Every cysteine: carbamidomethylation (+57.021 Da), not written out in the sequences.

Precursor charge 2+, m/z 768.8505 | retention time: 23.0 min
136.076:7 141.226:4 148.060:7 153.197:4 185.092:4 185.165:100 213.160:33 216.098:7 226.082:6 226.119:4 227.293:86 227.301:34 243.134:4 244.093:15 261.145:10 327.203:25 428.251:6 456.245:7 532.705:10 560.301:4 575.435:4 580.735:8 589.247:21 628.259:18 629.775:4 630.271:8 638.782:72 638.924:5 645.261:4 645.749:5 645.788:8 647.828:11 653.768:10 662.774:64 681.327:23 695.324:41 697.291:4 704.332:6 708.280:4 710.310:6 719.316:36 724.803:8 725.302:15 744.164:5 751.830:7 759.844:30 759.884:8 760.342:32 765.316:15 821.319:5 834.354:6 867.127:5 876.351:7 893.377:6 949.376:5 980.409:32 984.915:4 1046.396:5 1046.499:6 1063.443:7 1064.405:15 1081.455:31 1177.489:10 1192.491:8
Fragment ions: 148.06: y1, 185.17: a2, 213.16: b2, 216.10: internal-SQ, 226.08: internal-NE-H2O, 243.13: y2-H2O, 244.09: internal-NE, 261.15: y2, 327.20: b3, 428.25: a4, 456.25: b4, 628.26: y5, 629.78: b11-H2O++, 630.27: b11-NH3++, 638.78: b11++, 653.77: y11-H2O++, 662.77: y11++, 695.32: b12++, 710.31: y12-H2O++, 719.32: y12++, 759.84: prec-H2O++, 760.34: prec-NH3++, 765.32: y6, 876.35: y7-NH3, 893.38: y7, 980.41: y8, 1046.50: b9, 1063.44: y9-H2O, 1081.46: y9, 1192.49: y10-H2O
Candidates, best first: {"VINETSQHHDDLE": 0.99}
Modifications: none | Matched intensity: 65% | Bond coverage: 11 of 12 | From protein: Vimentin (VIM, P08670) | Position in protein: 454-466 | Protein's organism: Homo sapiens | Observed mass: 1535.686 Da | Peptide ends: one end was not made by the enzyme | Order not fixed by the main ion series: none

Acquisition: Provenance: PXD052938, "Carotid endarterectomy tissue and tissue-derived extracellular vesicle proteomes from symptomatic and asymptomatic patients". The sample comes from Homo sapiens. Digestion: trypsin. Run on Orbitrap Exploris 480, fragmented with HCD.